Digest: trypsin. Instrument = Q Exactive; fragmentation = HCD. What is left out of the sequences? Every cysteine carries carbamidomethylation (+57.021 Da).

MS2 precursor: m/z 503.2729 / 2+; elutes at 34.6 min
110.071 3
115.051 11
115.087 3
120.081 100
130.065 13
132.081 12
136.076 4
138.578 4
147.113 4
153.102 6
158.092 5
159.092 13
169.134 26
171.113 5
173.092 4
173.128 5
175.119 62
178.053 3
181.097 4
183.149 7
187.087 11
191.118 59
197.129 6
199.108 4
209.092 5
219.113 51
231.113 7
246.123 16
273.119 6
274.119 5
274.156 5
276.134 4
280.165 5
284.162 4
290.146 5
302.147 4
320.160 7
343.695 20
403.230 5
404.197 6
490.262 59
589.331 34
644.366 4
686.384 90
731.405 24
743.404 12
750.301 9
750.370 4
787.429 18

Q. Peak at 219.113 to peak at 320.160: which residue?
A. Subtraction gives 101.047, which matches the residue mass of threonine (T) (101.048).

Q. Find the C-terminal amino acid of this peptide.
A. It is arginine (R).

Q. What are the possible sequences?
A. FATPVSIDR, probability 99%

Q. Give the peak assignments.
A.
immonium F	120.08
y1-NH3	158.09
internal PV-CO	169.13
internal TP-CO	171.11
internal AT	173.09
y1	175.12
internal TP-H2O	181.10
a2	191.12
internal PV	197.13
internal TP	199.11
b2	219.11
y2-NH3	273.12
internal PVS	284.16
y2	290.15
b3-H2O	302.15
b3	320.16
y6²⁺	343.70
y3	403.23
y4	490.26
y5	589.33
y6	686.38
y7	787.43

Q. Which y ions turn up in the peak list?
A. y1, y2, y3, y4, y5, y6 and y7.